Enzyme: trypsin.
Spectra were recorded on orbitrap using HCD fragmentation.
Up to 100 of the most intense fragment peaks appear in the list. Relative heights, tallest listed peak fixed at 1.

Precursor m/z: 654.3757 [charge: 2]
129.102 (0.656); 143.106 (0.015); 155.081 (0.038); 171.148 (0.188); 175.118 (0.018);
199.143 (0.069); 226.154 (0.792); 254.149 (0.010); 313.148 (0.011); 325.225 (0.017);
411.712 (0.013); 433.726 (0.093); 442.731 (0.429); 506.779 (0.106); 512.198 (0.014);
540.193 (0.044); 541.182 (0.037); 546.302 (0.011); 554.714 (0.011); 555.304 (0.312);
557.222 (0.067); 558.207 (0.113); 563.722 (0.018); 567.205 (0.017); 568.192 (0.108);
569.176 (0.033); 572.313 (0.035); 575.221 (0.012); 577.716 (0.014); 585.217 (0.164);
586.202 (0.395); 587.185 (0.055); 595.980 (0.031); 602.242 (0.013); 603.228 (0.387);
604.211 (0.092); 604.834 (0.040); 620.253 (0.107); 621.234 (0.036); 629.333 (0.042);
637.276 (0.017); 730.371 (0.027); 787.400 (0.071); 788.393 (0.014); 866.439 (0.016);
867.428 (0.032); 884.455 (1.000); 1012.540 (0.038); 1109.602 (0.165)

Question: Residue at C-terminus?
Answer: Arginine, R.

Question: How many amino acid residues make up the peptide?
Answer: The peptide is 14 residues long.

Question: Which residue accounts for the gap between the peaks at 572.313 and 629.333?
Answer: Peak-to-peak difference 57.020; matches glycine (G), residue mass 57.021.

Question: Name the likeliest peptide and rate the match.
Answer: VVPKPGTGPSAAAR
Confidence: confident, 99%

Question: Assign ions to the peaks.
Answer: int PG 155.081, a(2) 171.148, y(1) 175.118, b(2) 199.143, int PK 226.154, int PGTG 313.148, int VPK 325.225, y(10)-H2O²⁺ 433.726, y(10)²⁺ 442.731, y(11)²⁺ 506.779, y(12)-H2O²⁺ 546.302, y(12)²⁺ 555.304, y(6) 572.313, y(13)²⁺ 604.834, y(7) 629.333, y(9) 787.400, y(10)-H2O 866.439, y(10)-NH3 867.428, y(10) 884.455, y(12) 1109.602

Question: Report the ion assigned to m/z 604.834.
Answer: That peak, m/z 604.834, is y(13)²⁺: the last 13 residues (VPKPGTGPSAAAR), charge 2+.